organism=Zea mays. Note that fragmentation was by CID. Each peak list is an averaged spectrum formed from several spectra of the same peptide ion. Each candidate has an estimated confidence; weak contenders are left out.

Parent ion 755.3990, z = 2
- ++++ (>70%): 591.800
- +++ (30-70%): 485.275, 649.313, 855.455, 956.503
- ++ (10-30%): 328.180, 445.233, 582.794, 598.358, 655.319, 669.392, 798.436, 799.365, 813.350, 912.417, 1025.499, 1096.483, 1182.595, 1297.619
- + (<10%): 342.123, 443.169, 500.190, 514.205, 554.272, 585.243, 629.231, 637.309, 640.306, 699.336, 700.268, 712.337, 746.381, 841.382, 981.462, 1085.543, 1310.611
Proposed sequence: IVDPETGEALPVNR (high)
Theoretical neutral mass: 1508.7835 Da | Bond coverage: 9 of 13
Ion assignments: 591.800 (y11^2); 485.275 (y4); 649.313 (y12^2); 855.455 (y8); 956.503 (y9); 1182.595 (y11); 669.392 (y6); 598.358 (y5); 1297.619 (y12); 328.180 (b3); 912.417 (b9); 655.319 (b6); 1025.499 (b10); 798.436 (y7); 582.794 (y11-H2O^2); 746.381 (precursor-H2O^2); 1085.543 (y10); 342.123 (int(DPE)); 841.382 (b8); 554.272 (b5); 443.169 (int(DPET)); 640.306 (y12-H2O^2); 712.337 (b7); 514.205 (int(PETGE)); 585.243 (int(PETGEA)); 637.309 (b6-H2O)